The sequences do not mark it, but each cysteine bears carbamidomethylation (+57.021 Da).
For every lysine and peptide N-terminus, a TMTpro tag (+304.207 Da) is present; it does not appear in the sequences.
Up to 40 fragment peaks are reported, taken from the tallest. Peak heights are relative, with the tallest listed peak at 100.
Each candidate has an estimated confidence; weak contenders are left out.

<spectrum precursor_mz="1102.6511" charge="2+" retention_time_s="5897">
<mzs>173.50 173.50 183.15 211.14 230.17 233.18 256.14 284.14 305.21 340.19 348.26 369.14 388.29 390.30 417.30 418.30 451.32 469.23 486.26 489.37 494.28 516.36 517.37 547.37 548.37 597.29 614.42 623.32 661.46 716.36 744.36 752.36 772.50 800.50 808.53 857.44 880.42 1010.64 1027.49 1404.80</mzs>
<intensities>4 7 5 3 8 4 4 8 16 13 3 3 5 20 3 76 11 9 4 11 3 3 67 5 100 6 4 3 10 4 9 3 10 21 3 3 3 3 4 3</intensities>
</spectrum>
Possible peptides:
1. LVPWPLEEQFIPK [high, 99%]
Modified residues: only the fixed ones | Chemical formula: C95[13C]14H168N18[15N]4O25 | Bond coverage: 9 of 12 | Source protein: WD repeat and SOCS box-containing protein 2 (Wsb2, A6J1N7) | Species: Rattus norvegicus | Precursor neutral mass: 2203.288 Da
Annotated peaks:
548.37	y2+
418.30	b1+
517.37	b2+
800.50	b4+
390.30	a1+
305.21	whole tag
340.19	int(PLE)
451.32	y1+
489.37	a2+
772.50	a4+
661.46	y3+
744.36	int(PLEEQF)
469.23	int(PLEE)
284.14	int(PW)
597.29	int(PLEEQ)
183.15	int(PL-CO)
614.42	b3+
256.14	int(PW-CO)
808.53	y4+
211.14	int(PL)
752.36	int(PWPLEE)
623.32	int(PWPLE)
1010.64	b6+
1404.80	y9+
494.28	int(PWPL)

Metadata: Source species: Rattus norvegicus. The sample: material: whole brain. The peptides come from proteins digested with trypsin. Fragmentation was carried out by HCD, with Orbitrap Fusion as the instrument.